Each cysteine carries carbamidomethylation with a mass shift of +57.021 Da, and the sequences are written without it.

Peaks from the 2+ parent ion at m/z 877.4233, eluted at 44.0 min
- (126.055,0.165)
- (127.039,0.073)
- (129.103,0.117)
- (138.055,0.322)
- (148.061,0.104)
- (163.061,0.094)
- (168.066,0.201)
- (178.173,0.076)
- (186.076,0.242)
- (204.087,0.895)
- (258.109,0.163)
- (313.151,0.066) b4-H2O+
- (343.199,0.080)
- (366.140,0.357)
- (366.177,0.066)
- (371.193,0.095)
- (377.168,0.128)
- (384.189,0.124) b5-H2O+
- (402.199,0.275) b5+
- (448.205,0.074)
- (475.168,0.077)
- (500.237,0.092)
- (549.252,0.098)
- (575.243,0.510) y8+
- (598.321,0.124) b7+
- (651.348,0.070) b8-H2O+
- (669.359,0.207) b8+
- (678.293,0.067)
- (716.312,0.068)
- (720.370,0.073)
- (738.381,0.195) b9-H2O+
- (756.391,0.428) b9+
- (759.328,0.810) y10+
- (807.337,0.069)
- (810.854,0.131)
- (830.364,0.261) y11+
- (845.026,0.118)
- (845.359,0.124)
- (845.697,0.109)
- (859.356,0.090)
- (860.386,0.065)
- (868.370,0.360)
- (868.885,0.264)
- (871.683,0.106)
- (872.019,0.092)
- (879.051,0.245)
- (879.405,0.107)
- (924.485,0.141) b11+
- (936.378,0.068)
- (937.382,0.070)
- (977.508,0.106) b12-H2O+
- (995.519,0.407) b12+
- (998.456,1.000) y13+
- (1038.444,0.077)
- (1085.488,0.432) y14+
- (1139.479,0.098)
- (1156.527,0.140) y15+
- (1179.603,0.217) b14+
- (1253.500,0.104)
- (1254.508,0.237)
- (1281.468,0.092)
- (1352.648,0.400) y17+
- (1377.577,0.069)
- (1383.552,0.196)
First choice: ASTAAPVASPAAPSPGSSGGGG
Posterior probability: 90%
Runners-up: none in contention
Mods: none; Calculated monoisotopic mass: 1752.8279 Da; Precursor mass error: +2.4 ppm; Share of listed intensity explained: 47%; Bonds covered: 7 of 21; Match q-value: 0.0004; From protein: Synapsin-1 (Syn1, O88935); Neutral mass: 1752.832 Da; Peptide ends: one end was not made by the enzyme

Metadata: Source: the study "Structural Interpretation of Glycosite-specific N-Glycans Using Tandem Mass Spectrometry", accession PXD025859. Protein cleavage by trypsin. Peptides were fragmented with HCD and the spectra were recorded on Orbitrap Fusion Lumos.